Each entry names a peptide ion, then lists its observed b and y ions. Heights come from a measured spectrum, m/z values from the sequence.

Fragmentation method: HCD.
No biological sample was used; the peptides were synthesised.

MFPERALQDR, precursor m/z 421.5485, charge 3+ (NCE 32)
-----
pic 175.119 / 20.0 <y1>
pic 279.116 / 2.0 <b2>
pic 379.717 / 10.0 <y6++>
pic 418.204 / 2.0 <y3>
pic 444.238 / 9.0 <y7++>
pic 492.765 / 100.0 <y8++>
pic 531.289 / 2.0 <y4>
pic 566.299 / 20.0 <y9++>
pic 602.326 / 5.0 <y5>
-----

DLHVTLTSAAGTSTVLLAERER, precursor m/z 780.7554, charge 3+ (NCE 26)
-----
pic 175.119 / 3.0 <y1>
pic 366.177 / 30.3 <b3>
pic 465.246 / 18.2 <b4>
pic 566.293 / 4.5 <b5>
pic 666.367 / 3.0 <y12++>
pic 679.377 / 4.5 <b6>
pic 701.886 / 4.5 <y13++>
pic 737.405 / 4.5 <y14++>
pic 780.425 / 100.0 <b7>
pic 780.921 / 53.0 <y15++>
pic 831.444 / 25.8 <y16++>
pic 887.987 / 19.7 <y17++>
pic 938.494 / 65.1 <b9>
pic 988.045 / 30.3 <y19++>
pic 1056.574 / 1.5 <y20++>
-----

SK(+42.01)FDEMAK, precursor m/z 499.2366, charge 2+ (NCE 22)
-----
pic 147.113 / 6.0 <y1>
pic 218.150 / 3.0 <y2>
pic 258.145 / 54.0 <b2>
pic 349.190 / 3.0 <y3>
pic 405.213 / 6.0 <b3>
pic 455.721 / 10.0 <y7++>
pic 478.233 / 5.0 <y4>
pic 520.240 / 1.0 <b4>
pic 593.260 / 14.0 <y5>
pic 740.328 / 100.0 <y6>
pic 851.360 / 3.0 <b7>
-----

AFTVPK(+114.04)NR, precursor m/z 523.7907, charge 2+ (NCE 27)
-----
pic 219.113 / 12.0 <b2>
pic 314.680 / 22.0 <y4++>
pic 320.160 / 20.0 <b3>
pic 364.214 / 4.0 <y5++>
pic 414.738 / 1.0 <y6++>
pic 419.229 / 2.0 <b4>
pic 488.272 / 2.0 <y7++>
pic 531.300 / 2.0 <y3>
pic 628.353 / 100.0 <y4>
pic 727.421 / 13.0 <y5>
pic 828.469 / 23.0 <y6>
-----

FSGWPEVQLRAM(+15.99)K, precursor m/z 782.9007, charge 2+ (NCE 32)
-----
pic 147.113 / 2.0 <y1>
pic 235.108 / 8.0 <b2>
pic 292.129 / 10.0 <b3>
pic 365.185 / 1.0 <y3>
pic 431.252 / 2.0 <y7++>
pic 478.208 / 11.0 <b4>
pic 495.774 / 1.0 <y8++>
pic 521.286 / 4.0 <y4>
pic 544.300 / 47.0 <y9++>
pic 634.370 / 7.0 <y5>
pic 637.340 / 5.0 <y10++>
pic 665.850 / 4.0 <y11++>
pic 709.366 / 3.0 <y12++>
pic 762.429 / 11.0 <y6>
pic 861.497 / 11.0 <y7>
pic 990.540 / 9.0 <y8>
pic 1087.593 / 100.0 <y9>
pic 1330.694 / 2.0 <y11>
-----

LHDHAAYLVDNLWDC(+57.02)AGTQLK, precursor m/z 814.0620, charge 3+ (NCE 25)
-----
pic 147.113 / 8.0 <y1>
pic 251.150 / 6.0 <b2>
pic 260.197 / 8.0 <y2>
pic 366.177 / 3.0 <b3>
pic 388.255 / 5.0 <y3>
pic 389.200 / 2.0 <y7++>
pic 404.690 / 12.0 <b7++>
pic 446.713 / 1.0 <y8++>
pic 461.233 / 24.0 <b8++>
pic 489.303 / 7.0 <y4>
pic 503.236 / 2.0 <b4>
pic 510.767 / 25.0 <b9++>
pic 539.753 / 14.0 <y9++>
pic 546.325 / 22.0 <y5>
pic 568.280 / 37.0 <b10++>
pic 574.273 / 7.0 <b5>
pic 596.295 / 5.0 <y10++>
pic 617.362 / 17.0 <y6>
pic 625.302 / 69.0 <b11++>
pic 645.310 / 12.0 <b6>
pic 681.844 / 66.0 <b12++>
pic 760.364 / 3.0 <y13++>
pic 774.883 / 14.0 <b13++>
pic 777.392 / 34.0 <y7>
pic 808.374 / 47.0 <b7>
pic 832.397 / 9.0 <b14++>
pic 892.419 / 91.0 <y8>
pic 912.412 / 3.0 <b15++>
pic 921.458 / 34.0 <b8>
pic 947.931 / 3.0 <b16++>
pic 976.441 / 3.0 <b17++>
pic 1020.526 / 19.0 <b9>
pic 1026.965 / 3.0 <b18++>
pic 1078.499 / 100.0 <y9>
pic 1090.995 / 2.0 <b19++>
pic 1095.518 / 1.0 <y19++>
pic 1135.553 / 14.0 <b10>
pic 1147.537 / 3.0 <b20++>
pic 1191.583 / 9.0 <y10>
pic 1249.596 / 18.0 <b11>
pic 1305.626 / 6.0 <y11>
pic 1362.680 / 23.0 <b12>
pic 1420.653 / 11.0 <y12>
pic 1519.721 / 2.0 <y13>
pic 1548.759 / 1.0 <b13>
-----

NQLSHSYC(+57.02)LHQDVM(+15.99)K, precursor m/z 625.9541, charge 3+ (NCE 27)
-----
pic 147.113 / 12.0 <y1>
pic 243.109 / 59.0 <b2>
pic 294.148 / 8.0 <y2>
pic 356.193 / 18.0 <b3>
pic 387.184 / 9.0 <y6++>
pic 393.217 / 15.0 <y3>
pic 443.225 / 6.0 <b4>
pic 443.726 / 4.0 <y7++>
pic 508.244 / 6.0 <y4>
pic 523.742 / 3.0 <y8++>
pic 580.284 / 4.0 <b5>
pic 605.273 / 8.0 <y9++>
pic 620.780 / 11.0 <b10++>
pic 636.302 / 12.0 <y5>
pic 648.789 / 13.0 <y10++>
pic 667.316 / 4.0 <b6>
pic 684.809 / 5.0 <b11++>
pic 717.319 / 38.0 <y11++>
pic 742.323 / 35.0 <b12++>
pic 760.835 / 76.0 <y12++>
pic 773.361 / 12.0 <y6>
pic 791.857 / 15.0 <b13++>
pic 817.377 / 100.0 <y13++>
pic 830.379 / 3.0 <b7>
pic 865.375 / 18.0 <b14++>
pic 881.406 / 3.0 <y14++>
pic 990.410 / 5.0 <b8>
pic 1046.476 / 5.0 <y8>
pic 1103.494 / 9.0 <b9>
pic 1209.539 / 3.0 <y9>
pic 1296.571 / 5.0 <y10>
-----

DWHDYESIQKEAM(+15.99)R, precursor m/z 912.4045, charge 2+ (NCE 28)
-----
pic 175.119 / 19.0 <y1>
pic 439.172 / 54.0 <b3>
pic 522.234 / 16.0 <y4>
pic 554.199 / 59.0 <b4>
pic 650.329 / 13.0 <y5>
pic 693.322 / 11.0 <y11++>
pic 717.263 / 22.0 <b5>
pic 761.851 / 100.0 <y12++>
pic 778.388 / 12.0 <y6>
pic 846.305 / 24.0 <b6>
pic 854.891 / 54.0 <y13++>
pic 891.472 / 12.0 <y7>
pic 978.504 / 29.0 <y8>
pic 1107.546 / 16.0 <y9>
pic 1174.480 / 9.0 <b9>
pic 1270.610 / 33.0 <y10>
pic 1385.637 / 32.0 <y11>
-----

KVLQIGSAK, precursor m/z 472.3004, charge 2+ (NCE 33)
-----
pic 147.113 / 24.1 <y1>
pic 218.150 / 13.8 <y2>
pic 228.171 / 12.1 <b2>
pic 305.182 / 15.5 <y3>
pic 341.255 / 5.2 <b3>
pic 362.203 / 46.5 <y4>
pic 469.313 / 3.4 <b4>
pic 475.287 / 51.7 <y5>
pic 582.397 / 3.4 <b5>
pic 603.346 / 22.4 <y6>
pic 716.430 / 100.0 <y7>
pic 726.451 / 3.4 <b7>
pic 797.488 / 3.4 <b8>
pic 815.499 / 44.8 <y8>
-----

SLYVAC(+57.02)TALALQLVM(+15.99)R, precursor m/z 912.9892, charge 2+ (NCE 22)
-----
pic 175.119 / 13.0 <y1>
pic 201.123 / 4.0 <b2>
pic 322.154 / 37.0 <y2>
pic 364.187 / 43.0 <b3>
pic 421.223 / 42.0 <y3>
pic 463.255 / 35.0 <b4>
pic 534.292 / 77.0 <b5>
pic 662.365 / 80.0 <y5>
pic 681.865 / 4.0 <y12++>
pic 694.323 / 15.0 <b6>
pic 731.399 / 11.0 <y13++>
pic 775.449 / 90.0 <y6>
pic 795.371 / 15.0 <b7>
pic 812.931 / 27.0 <y14++>
pic 846.487 / 100.0 <y7>
pic 866.408 / 28.0 <b8>
pic 959.571 / 70.0 <y8>
pic 979.492 / 37.0 <b9>
pic 1030.608 / 41.0 <y9>
pic 1050.529 / 43.0 <b10>
pic 1131.655 / 32.0 <y10>
pic 1163.613 / 33.0 <b11>
pic 1291.672 / 59.0 <b12>
pic 1362.723 / 46.0 <y12>
pic 1404.755 / 15.0 <b13>
pic 1461.792 / 9.0 <y13>
pic 1503.824 / 6.0 <b14>
pic 1650.859 / 1.0 <b15>
-----

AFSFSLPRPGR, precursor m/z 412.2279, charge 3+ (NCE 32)
-----
pic 175.119 / 5.0 <y1>
pic 219.113 / 6.0 <b2>
pic 291.677 / 6.0 <y5++>
pic 329.193 / 7.0 <y3>
pic 348.219 / 3.0 <y6++>
pic 391.735 / 12.0 <y7++>
pic 465.269 / 18.0 <y8++>
pic 508.785 / 100.0 <y9++>
pic 582.320 / 14.0 <y10++>
pic 782.463 / 2.0 <y7>
-----